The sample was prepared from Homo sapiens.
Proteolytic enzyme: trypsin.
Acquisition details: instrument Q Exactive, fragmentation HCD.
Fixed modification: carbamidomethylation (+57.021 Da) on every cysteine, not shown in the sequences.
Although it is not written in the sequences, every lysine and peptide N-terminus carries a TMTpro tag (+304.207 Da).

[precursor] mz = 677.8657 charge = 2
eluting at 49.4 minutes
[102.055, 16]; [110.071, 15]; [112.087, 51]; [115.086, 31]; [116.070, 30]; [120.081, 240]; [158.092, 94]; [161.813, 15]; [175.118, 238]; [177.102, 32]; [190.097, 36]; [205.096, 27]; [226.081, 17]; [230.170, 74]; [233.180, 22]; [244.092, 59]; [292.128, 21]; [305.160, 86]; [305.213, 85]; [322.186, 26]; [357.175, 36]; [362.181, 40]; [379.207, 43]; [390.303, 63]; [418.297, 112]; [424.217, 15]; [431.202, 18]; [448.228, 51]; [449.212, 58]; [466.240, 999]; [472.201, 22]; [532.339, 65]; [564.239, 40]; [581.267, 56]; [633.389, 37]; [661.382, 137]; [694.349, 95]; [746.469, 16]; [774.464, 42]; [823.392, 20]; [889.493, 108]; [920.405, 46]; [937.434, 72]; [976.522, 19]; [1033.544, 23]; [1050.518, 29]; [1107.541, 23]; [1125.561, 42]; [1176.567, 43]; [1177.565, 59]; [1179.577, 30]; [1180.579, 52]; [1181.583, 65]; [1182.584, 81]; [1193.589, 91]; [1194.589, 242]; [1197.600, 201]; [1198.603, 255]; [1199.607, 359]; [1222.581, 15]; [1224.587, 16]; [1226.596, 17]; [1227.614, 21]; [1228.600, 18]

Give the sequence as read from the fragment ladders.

A precursor at m/z 677.8657 with charge 2+ means a neutral mass of 1353.717 Da.

y series from the C-terminal end, starting value H2O + H+ (19.018):
y1 175.118: +156.100 = R
y2 322.186: +147.068 = F
y3 379.207: +57.021 = G
y4 466.240: +87.033 = S
y5 581.267: +115.027 = D
y6 694.349: +113.082 = L/I
y7 823.392: +129.043 = E
y8 937.434: +114.042 = N
Beyond the last y ion, up to the whole peptide (MH+): 417.29 = L/I with the terminal +304.21

b ladder as read from the N-terminus, with a proton (1.007) as the base:
b1 418.297: +417.290 = L/I with the terminal +304.21
b2 532.339: +114.042 = N
b3 661.382: +129.043 = E
b4 774.464: +113.082 = L/I
b5 889.493: +115.029 = D
b6 976.522: +87.029 = S
b7 1033.544: +57.022 = G
Gap from the last b ion to MH+ - H2O: 303.17 = a gap consistent with F + R

INELDSGFR is the matched peptide, and its calculated mass is 1353.721 Da. The masses do not tell L from I, so that choice is not read from the ladders.

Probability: 0.99
Ion assignments: 175.118 y1+; 322.186 y2+; 379.207 y3+; 466.240 y4+; 581.267 y5+; 694.349 y6+; 823.392 y7+; 937.434 y8+; 418.297 b1+; 532.339 b2+; 661.382 b3+; 774.464 b4+; 889.493 b5+; 976.522 b6+; 1033.544 b7+; 158.092 y1-NH3+; 305.160 y2-NH3+; 362.181 y3-NH3+; 448.228 y4-H2O+; 449.212 y4-NH3+; 564.239 y5-NH3+; 920.405 y8-NH3+; 390.303 a1+; 633.389 a3+; 746.469 a4+; 177.102 int. GF-CO; 205.096 int. GF; 226.081 int. NE-H2O; 244.092 int. NE; 292.128 int. SGF; 357.175 int. NEL; 472.201 int. NELD; 102.055 Imm-E; 112.087 Imm-R-NH3; 120.081 Imm-F; 305.213 cleaved tag